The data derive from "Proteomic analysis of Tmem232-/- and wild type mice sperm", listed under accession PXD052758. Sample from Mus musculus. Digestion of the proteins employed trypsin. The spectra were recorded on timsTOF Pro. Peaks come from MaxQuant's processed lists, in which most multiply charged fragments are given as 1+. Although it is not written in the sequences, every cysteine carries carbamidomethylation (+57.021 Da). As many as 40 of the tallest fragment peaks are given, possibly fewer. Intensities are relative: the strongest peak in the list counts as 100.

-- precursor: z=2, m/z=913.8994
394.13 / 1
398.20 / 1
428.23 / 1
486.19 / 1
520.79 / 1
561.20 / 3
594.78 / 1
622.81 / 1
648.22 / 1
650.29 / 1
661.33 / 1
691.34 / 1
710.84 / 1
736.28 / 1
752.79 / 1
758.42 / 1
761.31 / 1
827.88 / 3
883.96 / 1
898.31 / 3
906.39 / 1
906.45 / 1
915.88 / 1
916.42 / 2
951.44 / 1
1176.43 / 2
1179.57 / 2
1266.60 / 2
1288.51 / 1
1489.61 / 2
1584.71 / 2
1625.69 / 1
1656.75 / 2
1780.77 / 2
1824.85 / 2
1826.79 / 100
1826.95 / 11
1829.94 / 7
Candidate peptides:
1. GDADAMSLDGGYIYTAGK plus a sodium ion in place of a proton (+21.982 Da), site not determined 0.40
2. something else 0.60
Measured neutral mass: 1825.784 Da
Ion assignments:
mz,ion
1826.79,precursor
561.20,b6
827.88,y16²⁺
898.31,b9
1179.57,y11
1266.60,y12
761.31,b8
1288.51,b13
648.22,b7